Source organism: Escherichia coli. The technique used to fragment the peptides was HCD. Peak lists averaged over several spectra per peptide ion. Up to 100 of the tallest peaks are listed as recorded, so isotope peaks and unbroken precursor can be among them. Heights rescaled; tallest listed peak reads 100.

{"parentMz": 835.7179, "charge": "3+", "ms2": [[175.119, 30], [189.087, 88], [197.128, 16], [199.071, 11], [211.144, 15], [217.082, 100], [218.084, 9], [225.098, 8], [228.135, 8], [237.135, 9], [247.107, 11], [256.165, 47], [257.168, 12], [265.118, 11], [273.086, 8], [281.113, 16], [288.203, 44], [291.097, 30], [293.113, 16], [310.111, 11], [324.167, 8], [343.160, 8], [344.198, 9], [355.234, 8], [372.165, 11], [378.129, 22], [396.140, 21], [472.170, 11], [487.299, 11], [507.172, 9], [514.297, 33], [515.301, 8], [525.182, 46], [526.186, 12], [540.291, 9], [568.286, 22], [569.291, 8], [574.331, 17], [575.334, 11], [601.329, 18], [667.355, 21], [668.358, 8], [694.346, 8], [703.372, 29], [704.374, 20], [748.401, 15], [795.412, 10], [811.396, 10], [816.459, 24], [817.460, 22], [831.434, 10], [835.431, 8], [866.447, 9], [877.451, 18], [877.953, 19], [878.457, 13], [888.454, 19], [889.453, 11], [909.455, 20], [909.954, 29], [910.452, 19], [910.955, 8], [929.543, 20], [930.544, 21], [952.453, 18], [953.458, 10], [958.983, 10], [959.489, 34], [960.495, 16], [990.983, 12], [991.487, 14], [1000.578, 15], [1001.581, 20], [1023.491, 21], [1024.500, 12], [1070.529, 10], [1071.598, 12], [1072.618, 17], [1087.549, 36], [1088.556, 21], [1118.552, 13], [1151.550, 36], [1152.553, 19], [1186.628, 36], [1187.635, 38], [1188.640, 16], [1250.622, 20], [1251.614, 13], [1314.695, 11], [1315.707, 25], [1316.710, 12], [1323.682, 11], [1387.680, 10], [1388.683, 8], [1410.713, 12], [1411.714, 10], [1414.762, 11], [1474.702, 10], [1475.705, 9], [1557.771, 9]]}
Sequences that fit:
#1 SEY[Oxidation]EYPVFSHVQAG[Oxidation]MFSPELR | 99%
Modifications: oxidation on Y3 and oxidation on G14
Calculated monoisotopic mass: 2504.1318 Da
Residues whose order the peaks leave open: S1-E2, P6-V7, G14-M15, P18-E19
Peak annotations: 175.119 y1; 288.203 y2; 514.297 y4; 601.329 y5; 748.401 y6; 952.453 y8; 1023.491 y9; 1151.550 y10; 1250.622 y11; 1387.680 y12; 694.346 y12^2; 1474.702 y13; 811.396 y14^2; 909.455 y16^2; 990.983 y17^2; 217.082 b2; 396.140 b3; 525.182 b4; 199.071 b2-H2O; 378.129 b3-H2O; 507.172 b4-H2O; 189.087 a2; 324.167 internal SHV; 344.198 internal PVF; 372.165 internal FSH; 472.170 internal Y[Oxidation]EY; 568.286 internal PVFSH; 667.355 internal PVFSHV; 218.084 b2 iso1; 515.301 y4 iso1; 526.186 b4 iso1; 569.291 internal PVFSH iso1; 668.358 internal PVFSHV iso1; 909.954 y16^2 iso1; 910.452 y16^2 iso2; 910.955 y16^2 iso3; 953.458 y8 iso1; 991.487 y17^2 iso1; 1024.500 y9 iso1; 1152.553 y10 iso1; 1251.614 y11 iso1; 1388.683 y12 iso1; 1475.705 y13 iso1